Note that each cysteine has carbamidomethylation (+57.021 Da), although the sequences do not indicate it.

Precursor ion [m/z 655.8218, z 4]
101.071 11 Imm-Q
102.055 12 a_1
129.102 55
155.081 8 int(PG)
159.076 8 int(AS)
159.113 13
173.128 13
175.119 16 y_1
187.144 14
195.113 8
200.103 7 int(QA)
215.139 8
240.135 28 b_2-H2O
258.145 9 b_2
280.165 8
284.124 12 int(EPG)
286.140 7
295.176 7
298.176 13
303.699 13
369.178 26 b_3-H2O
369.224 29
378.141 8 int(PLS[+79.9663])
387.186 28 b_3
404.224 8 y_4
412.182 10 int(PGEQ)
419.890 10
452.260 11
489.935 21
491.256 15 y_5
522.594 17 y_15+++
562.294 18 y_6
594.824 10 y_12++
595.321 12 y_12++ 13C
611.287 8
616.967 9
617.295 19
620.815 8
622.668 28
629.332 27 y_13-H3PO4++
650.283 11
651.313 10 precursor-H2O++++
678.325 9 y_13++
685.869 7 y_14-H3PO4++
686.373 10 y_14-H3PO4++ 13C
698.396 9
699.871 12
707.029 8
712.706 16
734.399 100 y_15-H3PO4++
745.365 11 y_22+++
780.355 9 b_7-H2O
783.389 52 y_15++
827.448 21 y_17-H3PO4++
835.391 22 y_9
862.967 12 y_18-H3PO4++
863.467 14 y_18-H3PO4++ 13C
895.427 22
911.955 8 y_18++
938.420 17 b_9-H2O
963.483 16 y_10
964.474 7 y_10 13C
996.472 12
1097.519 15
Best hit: EKEPGEQASVPLS[+79.9663]PKKGSEASAASR
Confidence: very high, 99%
PTMs: phosphorylation on S13
Molecular formula: C106H179N32O43P
Organism: Homo sapiens
Neutral mass: 2619.258 Da
Order not shown by the fragments: E1-K2, P4-Q7, A8-V10, P11-L12, P14-K15, G17-E19, A22-S24

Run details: Biological source: Homo sapiens. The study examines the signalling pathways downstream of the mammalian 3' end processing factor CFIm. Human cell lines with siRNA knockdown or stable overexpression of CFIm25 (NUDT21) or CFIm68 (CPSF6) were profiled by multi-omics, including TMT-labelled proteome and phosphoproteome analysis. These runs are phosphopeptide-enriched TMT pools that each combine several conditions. Sample conditions: material: cultured cells (cell line). Run on Q Exactive HF.